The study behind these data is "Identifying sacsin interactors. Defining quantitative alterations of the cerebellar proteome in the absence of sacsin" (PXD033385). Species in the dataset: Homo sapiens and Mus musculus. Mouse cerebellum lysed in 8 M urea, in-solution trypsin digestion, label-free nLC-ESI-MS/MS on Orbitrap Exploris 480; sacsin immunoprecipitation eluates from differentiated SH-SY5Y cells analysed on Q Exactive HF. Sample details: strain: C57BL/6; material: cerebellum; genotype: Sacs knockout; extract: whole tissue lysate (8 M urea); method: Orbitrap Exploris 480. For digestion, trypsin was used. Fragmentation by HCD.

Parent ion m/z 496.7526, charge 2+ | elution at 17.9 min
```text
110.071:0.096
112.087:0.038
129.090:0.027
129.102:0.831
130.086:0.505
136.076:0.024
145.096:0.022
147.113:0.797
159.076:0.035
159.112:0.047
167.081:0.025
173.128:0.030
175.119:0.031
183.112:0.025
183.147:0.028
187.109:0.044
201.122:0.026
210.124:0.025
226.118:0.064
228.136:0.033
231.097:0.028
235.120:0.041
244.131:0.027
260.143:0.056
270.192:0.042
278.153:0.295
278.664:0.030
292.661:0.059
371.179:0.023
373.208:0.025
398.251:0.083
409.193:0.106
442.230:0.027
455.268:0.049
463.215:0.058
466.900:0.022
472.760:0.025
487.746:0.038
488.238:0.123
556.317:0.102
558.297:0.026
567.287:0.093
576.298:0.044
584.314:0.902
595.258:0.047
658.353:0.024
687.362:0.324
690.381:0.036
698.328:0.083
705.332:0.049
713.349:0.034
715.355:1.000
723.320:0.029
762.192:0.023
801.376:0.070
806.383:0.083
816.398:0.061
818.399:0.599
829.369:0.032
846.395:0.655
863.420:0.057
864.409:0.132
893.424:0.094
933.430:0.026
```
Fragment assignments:
- imm. R-NH3, 112.087
- y1-H2O, 129.102
- y1-NH3, 130.086
- y1, 147.113
- y2-H2O, 260.143
- b2, 270.192
- y2, 278.153
- b5^2+, 292.661
- b3, 398.251
- y3, 409.193
- b4, 455.268
- precursor-H2O^2+, 487.746
- precursor-NH3^2+, 488.238
- a5, 556.317
- b5-NH3, 567.287
- b5, 584.314
- y5, 595.258
- a6, 687.362
- b6-NH3, 698.328
- b6, 715.355
- y6, 723.320
- a7, 818.399
- b7-NH3, 829.369
- b7, 846.395
Sequence: RLQGEMMK
Certainty: 0.99
PTMs: none | Backbone bonds with an ion: 6 of 7 | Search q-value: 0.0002 | Order taken from the database: R1-L2